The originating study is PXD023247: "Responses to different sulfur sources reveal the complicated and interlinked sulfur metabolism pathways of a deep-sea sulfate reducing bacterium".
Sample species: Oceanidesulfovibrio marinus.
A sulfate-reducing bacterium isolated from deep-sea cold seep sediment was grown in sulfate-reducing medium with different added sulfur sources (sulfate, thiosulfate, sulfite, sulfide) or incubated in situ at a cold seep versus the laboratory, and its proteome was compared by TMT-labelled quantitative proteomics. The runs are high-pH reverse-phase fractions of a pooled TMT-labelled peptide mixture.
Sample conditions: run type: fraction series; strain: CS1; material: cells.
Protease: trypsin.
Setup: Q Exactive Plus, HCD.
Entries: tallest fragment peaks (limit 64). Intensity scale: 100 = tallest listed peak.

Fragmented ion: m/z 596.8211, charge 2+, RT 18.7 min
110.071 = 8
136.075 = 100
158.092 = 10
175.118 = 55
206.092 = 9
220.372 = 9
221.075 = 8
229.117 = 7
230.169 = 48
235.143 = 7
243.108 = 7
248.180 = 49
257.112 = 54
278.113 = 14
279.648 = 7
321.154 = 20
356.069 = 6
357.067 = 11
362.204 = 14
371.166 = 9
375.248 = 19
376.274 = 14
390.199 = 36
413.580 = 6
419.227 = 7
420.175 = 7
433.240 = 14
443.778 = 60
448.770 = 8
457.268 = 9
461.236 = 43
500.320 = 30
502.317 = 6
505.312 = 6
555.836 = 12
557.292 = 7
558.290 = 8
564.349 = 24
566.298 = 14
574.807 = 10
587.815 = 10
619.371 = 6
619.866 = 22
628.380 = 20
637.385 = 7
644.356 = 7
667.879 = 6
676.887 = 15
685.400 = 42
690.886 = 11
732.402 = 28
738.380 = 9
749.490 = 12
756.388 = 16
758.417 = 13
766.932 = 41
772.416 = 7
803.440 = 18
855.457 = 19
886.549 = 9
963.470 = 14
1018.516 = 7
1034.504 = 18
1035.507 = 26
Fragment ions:
| m/z | ion |
|---|---|
| 175.118 | y(1) +R |
| 732.402 | y(6) |
| 803.440 | y(7) +A |
| 390.199 | b(1) +(+229.16)-C(+57.02) |
| 461.236 | b(2) +A |
| 558.290 | b(3) +P |
| 756.388 | b(5) +PT |
| 855.457 | b(6) +V |
| 1018.516 | b(7) +Y |
| 158.092 | y(1)-NH3 |
| 321.154 | y(2)-NH3 |
| 738.380 | b(5)-H2O |
| 362.204 | a(1) |
| 433.240 | a(2) |
| 587.815 | precursor-H2O++ |
| 136.075 | imm Y |
| 230.169 | tag ion |
Leading candidate: (+229.16)-C(+57.02)APPTVYR
Conf.: very strong
Alternatives: none close
Modified residues: a TMT 6/10/11-plex tag on the N-terminus and carbamidomethylation on C1
Matched intensity: 39%
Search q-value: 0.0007
Stretches of unproven order: P4-T5